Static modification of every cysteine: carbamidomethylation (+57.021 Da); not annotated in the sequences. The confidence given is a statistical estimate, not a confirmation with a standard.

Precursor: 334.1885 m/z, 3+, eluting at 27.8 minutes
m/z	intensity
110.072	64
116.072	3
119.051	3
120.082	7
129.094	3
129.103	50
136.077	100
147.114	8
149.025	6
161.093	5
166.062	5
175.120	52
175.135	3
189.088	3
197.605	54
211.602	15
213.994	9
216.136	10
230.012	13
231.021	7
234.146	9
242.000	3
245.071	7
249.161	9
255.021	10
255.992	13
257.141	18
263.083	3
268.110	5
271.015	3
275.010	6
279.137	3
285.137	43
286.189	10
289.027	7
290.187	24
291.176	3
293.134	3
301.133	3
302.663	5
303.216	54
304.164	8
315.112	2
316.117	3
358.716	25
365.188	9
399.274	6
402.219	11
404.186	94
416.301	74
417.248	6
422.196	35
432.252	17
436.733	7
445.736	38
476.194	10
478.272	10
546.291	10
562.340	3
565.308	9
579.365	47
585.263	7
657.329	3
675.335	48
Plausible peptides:
1. HFHYLKR [99%]
Elemental formula: C48H69N15O9
Monoisotopic mass: 999.5403 Da
Mass error: +3.4 ppm
Source protein: Protein farnesyltransferase subunit beta (FNTB, P49356)
Protein positions: 78-84
Protein's organism: Homo sapiens
Identified fragments: 110.072 is imm(H) | 120.082 is imm(F) | 136.077 is imm(Y) | 175.120 is y1 | 211.602 is b3²⁺ | 257.141 is a2 | 285.137 is b2 | 286.189 is y2-NH3 | 290.187 is y4²⁺ | 293.134 is b4²⁺ | 301.133 is HY internal | 303.216 is y2 | 358.716 is y5²⁺ | 399.274 is y3-NH3 | 404.186 is b3-H2O | 416.301 is y3 | 422.196 is b3 | 432.252 is y6²⁺ | 562.340 is y4-NH3 | 579.365 is y4 | 585.263 is b4

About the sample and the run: Sampled organism(s): Homo sapiens. Protease for the digest: trypsin. Dissociation method: HCD.